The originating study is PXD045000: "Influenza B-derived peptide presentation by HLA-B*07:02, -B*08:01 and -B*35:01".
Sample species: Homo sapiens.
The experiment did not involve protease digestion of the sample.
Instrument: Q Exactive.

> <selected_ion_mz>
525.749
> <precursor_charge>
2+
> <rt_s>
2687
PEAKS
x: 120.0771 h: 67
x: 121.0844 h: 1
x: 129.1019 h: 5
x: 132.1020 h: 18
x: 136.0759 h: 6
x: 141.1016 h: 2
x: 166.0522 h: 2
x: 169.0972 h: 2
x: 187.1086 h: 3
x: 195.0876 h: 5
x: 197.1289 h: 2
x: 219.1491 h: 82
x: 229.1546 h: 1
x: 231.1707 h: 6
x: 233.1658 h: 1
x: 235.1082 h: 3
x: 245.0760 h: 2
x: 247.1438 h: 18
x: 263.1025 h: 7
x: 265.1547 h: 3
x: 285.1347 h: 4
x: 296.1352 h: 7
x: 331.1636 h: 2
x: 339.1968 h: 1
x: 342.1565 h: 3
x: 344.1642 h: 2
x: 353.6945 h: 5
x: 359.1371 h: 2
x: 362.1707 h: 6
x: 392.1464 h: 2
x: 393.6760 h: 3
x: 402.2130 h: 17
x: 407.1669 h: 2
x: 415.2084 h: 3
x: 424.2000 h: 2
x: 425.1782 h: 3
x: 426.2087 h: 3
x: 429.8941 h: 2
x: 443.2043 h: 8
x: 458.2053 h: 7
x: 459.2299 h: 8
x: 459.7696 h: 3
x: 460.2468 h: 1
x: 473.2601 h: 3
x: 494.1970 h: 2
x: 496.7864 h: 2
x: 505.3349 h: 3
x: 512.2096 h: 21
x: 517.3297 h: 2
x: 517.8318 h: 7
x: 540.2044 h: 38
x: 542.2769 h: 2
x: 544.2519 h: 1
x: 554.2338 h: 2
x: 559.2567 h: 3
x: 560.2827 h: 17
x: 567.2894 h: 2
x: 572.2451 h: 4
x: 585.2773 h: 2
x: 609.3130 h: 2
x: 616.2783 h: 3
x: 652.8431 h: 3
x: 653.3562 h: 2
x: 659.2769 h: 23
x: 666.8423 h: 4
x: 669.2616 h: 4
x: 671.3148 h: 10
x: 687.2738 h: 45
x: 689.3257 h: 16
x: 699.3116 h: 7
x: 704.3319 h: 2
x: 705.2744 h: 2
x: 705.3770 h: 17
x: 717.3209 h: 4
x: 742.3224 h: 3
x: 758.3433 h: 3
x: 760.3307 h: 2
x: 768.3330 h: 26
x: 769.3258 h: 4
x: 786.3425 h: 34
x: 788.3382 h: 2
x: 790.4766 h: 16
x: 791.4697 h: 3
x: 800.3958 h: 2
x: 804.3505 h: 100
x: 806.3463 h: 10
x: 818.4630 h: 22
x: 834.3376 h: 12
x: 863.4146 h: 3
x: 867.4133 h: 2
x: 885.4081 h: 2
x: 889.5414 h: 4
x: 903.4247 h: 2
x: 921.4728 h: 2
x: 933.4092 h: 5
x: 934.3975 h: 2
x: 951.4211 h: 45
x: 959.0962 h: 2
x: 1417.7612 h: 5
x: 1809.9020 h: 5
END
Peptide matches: {"VFDETGHFV": "near certain, 99%"}
Modified residues: none
Monoisotopic mass: 1049.4818 Da
Matched intensity: 50%
Bond coverage: 8 of 8
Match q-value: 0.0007
Protein: Peptidylprolyl isomerase domain and WD repeat-containing protein 1 (PPWD1, Q96BP3)
Residues: 362-370
Protein's organism: Homo sapiens
Neutral mass: 1049.483 Da
Order not shown by the fragments: none
Peak labels: GH internal 195.09; a2 219.15; FD-28 internal 235.11; DE internal 245.08; b2 247.14; FD internal 263.10; y2 265.15; HF internal 285.13; TGH internal 296.14; GHF internal 342.16; b3-18 344.16; b3 362.17; FDE internal 392.15; b7^2+ 393.68; y3 402.21; ETGH internal 425.18; TGHF internal 443.20; b8-18^2+ 458.21; y4 459.23; y5-18 542.28; y5 560.28; y6-18 671.31; y6 689.33; a7 758.34; b7-18 768.33; b7 786.34; y7 804.35; b8 933.41; y8 951.42